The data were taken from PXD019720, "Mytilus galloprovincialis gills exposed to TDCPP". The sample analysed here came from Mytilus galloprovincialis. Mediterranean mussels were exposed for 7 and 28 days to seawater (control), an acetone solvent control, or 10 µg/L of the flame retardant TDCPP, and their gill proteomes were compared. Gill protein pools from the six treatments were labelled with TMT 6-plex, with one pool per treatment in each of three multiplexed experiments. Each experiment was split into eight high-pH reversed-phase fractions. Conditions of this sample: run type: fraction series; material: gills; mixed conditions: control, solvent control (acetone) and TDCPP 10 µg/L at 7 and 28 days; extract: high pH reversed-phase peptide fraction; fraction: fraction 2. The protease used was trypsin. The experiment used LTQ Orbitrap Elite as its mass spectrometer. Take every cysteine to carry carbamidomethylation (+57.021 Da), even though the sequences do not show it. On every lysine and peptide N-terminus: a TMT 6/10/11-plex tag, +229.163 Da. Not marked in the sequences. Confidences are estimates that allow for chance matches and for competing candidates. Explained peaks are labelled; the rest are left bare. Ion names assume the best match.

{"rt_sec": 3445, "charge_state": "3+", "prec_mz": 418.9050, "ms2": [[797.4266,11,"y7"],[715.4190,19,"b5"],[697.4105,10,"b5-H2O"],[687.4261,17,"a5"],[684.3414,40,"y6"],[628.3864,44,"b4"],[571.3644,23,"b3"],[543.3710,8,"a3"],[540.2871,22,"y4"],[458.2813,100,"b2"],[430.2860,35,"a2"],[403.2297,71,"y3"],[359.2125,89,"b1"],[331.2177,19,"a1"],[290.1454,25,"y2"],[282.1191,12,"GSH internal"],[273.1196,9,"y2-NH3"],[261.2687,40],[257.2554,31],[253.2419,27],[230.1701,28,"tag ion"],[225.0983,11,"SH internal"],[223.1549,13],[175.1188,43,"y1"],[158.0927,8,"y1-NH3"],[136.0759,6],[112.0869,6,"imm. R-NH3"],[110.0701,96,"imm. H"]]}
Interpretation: EVLGSHIDR (0.99)
Modified residues: only the fixed ones; Elemental formula: C51[13C]4H92N15[15N]O17; Theoretical neutral mass: 1253.6931 Da; Error: +0.1 ppm; Matched intensity: 87%; Protein: Transportin-1 (MGAL_10B025294, A0A8B6FZN2); Position in protein: 288-296; Taxon: Mytilus galloprovincialis; Neutral mass: 1253.693 Da; Order taken from the database: none